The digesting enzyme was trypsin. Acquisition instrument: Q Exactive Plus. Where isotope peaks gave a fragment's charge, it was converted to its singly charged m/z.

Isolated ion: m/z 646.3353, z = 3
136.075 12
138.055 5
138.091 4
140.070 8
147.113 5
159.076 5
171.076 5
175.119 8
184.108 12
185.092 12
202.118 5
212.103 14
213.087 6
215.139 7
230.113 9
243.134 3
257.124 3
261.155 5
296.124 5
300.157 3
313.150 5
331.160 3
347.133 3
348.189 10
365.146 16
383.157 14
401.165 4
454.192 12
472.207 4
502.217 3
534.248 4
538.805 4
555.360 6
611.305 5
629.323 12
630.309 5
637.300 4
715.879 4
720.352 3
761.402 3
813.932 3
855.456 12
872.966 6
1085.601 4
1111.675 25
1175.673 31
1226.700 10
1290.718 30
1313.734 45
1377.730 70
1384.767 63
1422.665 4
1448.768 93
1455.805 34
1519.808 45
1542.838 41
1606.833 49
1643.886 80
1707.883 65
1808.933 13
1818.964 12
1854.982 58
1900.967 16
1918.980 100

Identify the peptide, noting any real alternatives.
1. QTTSAASDVFM(ox)ARPILGR (high, 99%)

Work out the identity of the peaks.
y1 = 175.119 | y5 = 555.360 | y9^2 = 538.805 | y10 = 1175.673 | y12 = 1377.730 | y13 = 1448.768 | y14 = 1519.808 | y15 = 1606.833 | y16 = 1707.883 | y17 = 1808.933 | b2 = 230.113 | b3 = 331.160 | y10-CH4SO = 1111.675 | y11-CH4SO = 1226.700 | y12-CH4SO = 1313.734 | y13-CH4SO = 1384.767 | y13-H2O^2 = 715.879 | y14-CH4SO = 1455.805 | y15-CH4SO = 1542.838 | y16-CH4SO = 1643.886 | b2-H2O = 212.103 | b2-NH3 = 213.087 | b3-H2O = 313.150 | b4-NH3 = 401.165 | b5-NH3 = 472.207 | a2 = 202.118 | int SA = 159.076

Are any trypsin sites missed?
Zero missed sites.

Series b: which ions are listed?
b2 and b3.